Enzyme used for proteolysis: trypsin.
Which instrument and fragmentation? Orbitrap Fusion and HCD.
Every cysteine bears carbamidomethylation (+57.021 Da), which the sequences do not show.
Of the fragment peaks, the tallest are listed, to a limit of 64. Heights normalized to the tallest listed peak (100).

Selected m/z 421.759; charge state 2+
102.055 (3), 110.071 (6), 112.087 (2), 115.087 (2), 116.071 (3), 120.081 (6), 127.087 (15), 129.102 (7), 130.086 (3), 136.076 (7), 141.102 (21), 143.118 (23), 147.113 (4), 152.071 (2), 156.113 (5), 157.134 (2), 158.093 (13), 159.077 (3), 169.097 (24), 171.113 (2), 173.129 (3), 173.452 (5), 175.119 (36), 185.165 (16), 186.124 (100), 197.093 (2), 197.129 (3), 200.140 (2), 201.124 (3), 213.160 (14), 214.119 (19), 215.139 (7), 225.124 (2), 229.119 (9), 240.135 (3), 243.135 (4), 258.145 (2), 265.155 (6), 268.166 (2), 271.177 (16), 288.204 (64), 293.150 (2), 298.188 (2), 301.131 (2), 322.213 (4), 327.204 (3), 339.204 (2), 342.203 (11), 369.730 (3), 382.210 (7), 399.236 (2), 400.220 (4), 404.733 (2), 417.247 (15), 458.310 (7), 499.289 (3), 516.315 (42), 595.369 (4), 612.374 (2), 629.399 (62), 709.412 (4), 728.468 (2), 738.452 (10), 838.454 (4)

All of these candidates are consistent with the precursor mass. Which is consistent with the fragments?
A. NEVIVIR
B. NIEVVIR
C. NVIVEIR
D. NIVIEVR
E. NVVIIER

(C)
Per candidate, the matched b and y ions number 3 for A, 3 for B, 8 for C, 4 for D and 5 for E.

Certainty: 99%
Interpreted peaks: a2 at 186.124, y2 at 288.204, y5 at 629.399, y4 at 516.315, y1 at 175.119, b2 at 214.119, int. VI-CO at 185.165, y2-NH3 at 271.177, y3 at 417.247, int. VI at 213.160, y1-NH3 at 158.093, int. IVE at 342.203, int. VE at 229.119, int. EI-CO at 215.139, int. EI at 243.135, y3-NH3 at 400.220, int. VE-CO at 201.124, y4-NH3 at 499.289, E immonium at 102.055, b3 at 327.204, y5-NH3 at 612.374, b2-NH3 at 197.093, y3-H2O at 399.236, R-NH3 immonium at 112.087, int. EI-H2O at 225.124, y6 at 728.468
Probably mixed in: GIGSIENHGLIR (3+), giving b2 at 171.113, y4 at 458.310, y5 at 595.369, y6 at 709.412, y7 at 838.454